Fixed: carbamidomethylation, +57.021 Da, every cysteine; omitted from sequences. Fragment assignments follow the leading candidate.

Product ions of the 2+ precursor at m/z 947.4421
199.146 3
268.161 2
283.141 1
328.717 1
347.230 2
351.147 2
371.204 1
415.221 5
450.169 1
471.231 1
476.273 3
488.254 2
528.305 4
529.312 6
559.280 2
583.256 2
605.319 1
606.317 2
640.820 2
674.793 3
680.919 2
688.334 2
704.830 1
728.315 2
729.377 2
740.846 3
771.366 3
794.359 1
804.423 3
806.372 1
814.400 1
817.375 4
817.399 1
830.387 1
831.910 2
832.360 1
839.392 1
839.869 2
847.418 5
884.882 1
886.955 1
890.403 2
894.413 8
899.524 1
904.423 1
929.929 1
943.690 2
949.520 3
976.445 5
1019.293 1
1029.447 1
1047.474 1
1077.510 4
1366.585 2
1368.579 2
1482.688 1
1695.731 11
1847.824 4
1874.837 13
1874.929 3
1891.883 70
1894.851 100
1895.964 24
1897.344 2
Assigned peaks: 347.230 [y(3) +TVK], 476.273 [y(4) +E], 605.319 [y(5) +E], 847.418 [y(7) +NQ], 1077.510 [y(9) +TE], 1366.585 [y(11) +CE], 1695.731 [y(14) +SEI], 199.146 [b(2) +VV], 415.221 [b(4) +SE], 528.305 [b(5) +I], 688.334 [b(6) +C], 817.375 [b(7) +E], 1047.474 [b(9) +TE], 830.387 [y(7)-NH3], 674.793 [y(11)-H2O 2+], 839.869 [y(14)-NH3 2+], 268.161 [b(3)-H2O], 1029.447 [b(9)-H2O]
Plausible peptides:
#1 VVSEICETENQEETVK (very strong, 99%)
Chemical formula: C77H128N20O33S; Calculated monoisotopic mass: 1892.8673 Da; Intensity explained: 16%; From protein: WD repeat and HMG-box DNA-binding protein 1 (Wdhd1, P59328); Position in protein: 1075-1090; Taxon: Mus musculus; Neutral mass: 1892.870 Da

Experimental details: The specimen is from Mus musculus. Sample conditions: material: bone marrow myeloma cells; treatment: immunoprecipitation with anti-YBX1 antibody; extract: YBX1 immunoprecipitate, in-gel trypsin digest. Protease: trypsin. Data were collected with CID fragmentation on Q Exactive HF.